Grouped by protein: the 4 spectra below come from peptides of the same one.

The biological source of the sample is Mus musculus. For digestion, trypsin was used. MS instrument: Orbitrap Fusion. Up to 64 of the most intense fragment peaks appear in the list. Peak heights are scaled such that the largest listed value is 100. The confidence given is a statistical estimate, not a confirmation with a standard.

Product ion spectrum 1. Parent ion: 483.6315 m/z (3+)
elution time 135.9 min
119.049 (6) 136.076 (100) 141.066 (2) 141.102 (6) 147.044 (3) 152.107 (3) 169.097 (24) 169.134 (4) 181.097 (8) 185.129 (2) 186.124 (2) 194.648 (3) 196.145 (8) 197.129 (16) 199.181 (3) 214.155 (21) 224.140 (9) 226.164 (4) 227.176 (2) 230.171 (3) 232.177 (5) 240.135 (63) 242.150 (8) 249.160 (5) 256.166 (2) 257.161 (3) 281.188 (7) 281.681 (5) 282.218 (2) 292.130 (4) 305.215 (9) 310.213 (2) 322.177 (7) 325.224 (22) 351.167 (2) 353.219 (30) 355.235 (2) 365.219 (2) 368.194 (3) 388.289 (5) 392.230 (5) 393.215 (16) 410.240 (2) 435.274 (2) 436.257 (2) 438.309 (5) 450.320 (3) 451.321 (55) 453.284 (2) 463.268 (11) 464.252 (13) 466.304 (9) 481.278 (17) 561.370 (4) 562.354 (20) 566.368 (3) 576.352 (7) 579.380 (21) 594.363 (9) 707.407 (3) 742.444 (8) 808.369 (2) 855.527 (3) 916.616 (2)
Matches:
  QLPAAILYQK(tmtpro) (99%)
Matched peaks:
mz,ion
451.321,y1
226.164,y1^2
579.380,y2
742.444,y3
855.527,y4
242.150,b2
410.240,b4
481.278,b5
594.363,b6
561.370,y2-H2O
562.354,y2-NH3
281.681,y2-NH3^2
224.140,b2-H2O
322.177,b3-NH3
392.230,b4-H2O
393.215,b4-NH3
463.268,b5-H2O
464.252,b5-NH3
576.352,b6-H2O
214.155,a2
453.284,a5
566.368,a6
141.102,internal-PA-CO
169.097,internal-PA
185.129,internal-AI
199.181,internal-IL-CO
227.176,internal-IL
240.135,internal-PAA
256.166,internal-AAI
292.130,internal-YQ
353.219,internal-LPAA
466.304,internal-PAAIL
136.076,immonium Y
305.215,intact tag

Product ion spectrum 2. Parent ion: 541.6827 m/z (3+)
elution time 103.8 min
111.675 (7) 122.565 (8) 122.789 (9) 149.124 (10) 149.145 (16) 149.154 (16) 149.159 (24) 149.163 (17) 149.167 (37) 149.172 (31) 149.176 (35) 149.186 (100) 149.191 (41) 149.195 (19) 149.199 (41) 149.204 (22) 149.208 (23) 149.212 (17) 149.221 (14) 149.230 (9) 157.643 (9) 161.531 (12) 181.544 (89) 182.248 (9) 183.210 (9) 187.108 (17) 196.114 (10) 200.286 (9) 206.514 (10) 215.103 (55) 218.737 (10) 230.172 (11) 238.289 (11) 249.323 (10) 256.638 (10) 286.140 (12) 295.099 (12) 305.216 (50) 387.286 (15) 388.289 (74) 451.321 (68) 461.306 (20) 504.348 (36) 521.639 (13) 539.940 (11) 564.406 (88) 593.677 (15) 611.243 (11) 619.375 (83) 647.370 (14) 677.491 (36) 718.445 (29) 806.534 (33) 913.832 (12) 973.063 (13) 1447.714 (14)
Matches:
  VDAK(tmtpro)VEIIK(tmtpro) (99%)
Matched peaks:
mz,ion
451.321,y1
564.406,y2
677.491,y3
806.534,y4
215.103,b2
286.140,b3
718.445,b4
187.108,a2
619.375,internal-DAK(tmtpro)
305.216,intact tag

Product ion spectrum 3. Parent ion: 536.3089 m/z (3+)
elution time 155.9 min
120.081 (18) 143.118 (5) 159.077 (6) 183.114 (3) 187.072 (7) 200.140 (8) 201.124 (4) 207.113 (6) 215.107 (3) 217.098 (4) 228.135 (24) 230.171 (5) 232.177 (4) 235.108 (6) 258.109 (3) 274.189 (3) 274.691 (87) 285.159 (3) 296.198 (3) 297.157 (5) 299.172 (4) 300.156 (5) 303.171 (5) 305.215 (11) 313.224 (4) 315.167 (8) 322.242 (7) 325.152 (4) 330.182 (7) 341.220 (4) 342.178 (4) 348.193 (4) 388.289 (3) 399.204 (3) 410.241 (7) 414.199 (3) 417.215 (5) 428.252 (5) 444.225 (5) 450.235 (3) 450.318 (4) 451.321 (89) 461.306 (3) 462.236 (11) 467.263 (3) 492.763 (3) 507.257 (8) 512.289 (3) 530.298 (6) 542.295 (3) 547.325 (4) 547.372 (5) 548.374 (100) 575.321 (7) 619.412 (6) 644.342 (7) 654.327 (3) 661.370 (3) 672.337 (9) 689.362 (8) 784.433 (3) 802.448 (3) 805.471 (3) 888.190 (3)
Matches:
  FSLNLGGIADAPK(tmtpro) (99%)
Matched peaks:
mz,ion
451.321,y1
548.374,y2
274.691,y2^2
619.412,y3
805.471,y5
235.108,b2
348.193,b3
462.236,b4
575.321,b5
689.362,b7
802.448,b8
217.098,b2-H2O
330.182,b3-H2O
444.225,b4-H2O
672.337,b7-NH3
784.433,b8-H2O
207.113,a2
547.325,a5
661.370,a7
159.077,internal-AD-CO
183.114,internal-SL-H2O
187.072,internal-AD
200.140,internal-LN-CO
201.124,internal-SL
228.135,internal-LN
258.109,internal-ADA
297.157,internal-SLN-H2O
299.172,internal-GGIA
300.156,internal-IAD
315.167,internal-SLN
341.220,internal-LNL
342.178,internal-NLGG
428.252,internal-SLNL
120.081,immonium F
305.215,intact tag

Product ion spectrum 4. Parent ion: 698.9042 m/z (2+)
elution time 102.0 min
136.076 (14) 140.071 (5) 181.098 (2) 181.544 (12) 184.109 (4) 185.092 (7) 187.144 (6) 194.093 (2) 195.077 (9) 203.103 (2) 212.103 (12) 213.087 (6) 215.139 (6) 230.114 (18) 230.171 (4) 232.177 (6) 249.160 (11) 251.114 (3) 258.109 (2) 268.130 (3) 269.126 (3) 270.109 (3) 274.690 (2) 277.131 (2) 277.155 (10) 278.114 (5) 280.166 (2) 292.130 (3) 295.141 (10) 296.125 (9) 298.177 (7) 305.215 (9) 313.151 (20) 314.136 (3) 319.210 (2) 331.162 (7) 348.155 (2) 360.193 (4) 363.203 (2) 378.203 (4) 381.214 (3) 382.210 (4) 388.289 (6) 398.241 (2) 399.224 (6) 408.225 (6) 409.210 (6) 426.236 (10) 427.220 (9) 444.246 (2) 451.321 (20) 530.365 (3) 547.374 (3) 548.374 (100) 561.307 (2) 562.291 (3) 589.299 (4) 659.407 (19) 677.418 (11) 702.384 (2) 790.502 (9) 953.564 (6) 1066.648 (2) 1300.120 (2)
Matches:
  QTTLYLEPK(tmtpro) (99%)
Matched peaks:
mz,ion
451.321,y1
548.374,y2
677.418,y3
790.502,y4
953.564,y5
1066.648,y6
230.114,b2
331.162,b3
444.246,b4
530.365,y2-H2O
659.407,y3-H2O
212.103,b2-H2O
213.087,b2-NH3
313.151,b3-H2O
314.136,b3-NH3
426.236,b4-H2O
427.220,b4-NH3
589.299,b5-H2O
702.384,b6-H2O
185.092,internal-TT-H2O
187.144,internal-TL-CO
203.103,internal-TT
215.139,internal-TL
249.160,internal-LY-CO
277.155,internal-LY
360.193,internal-TLY-H2O
378.203,internal-TLY
136.076,immonium Y
305.215,intact tag

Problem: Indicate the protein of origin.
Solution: Protein piccolo (Pclo, Q9QYX7).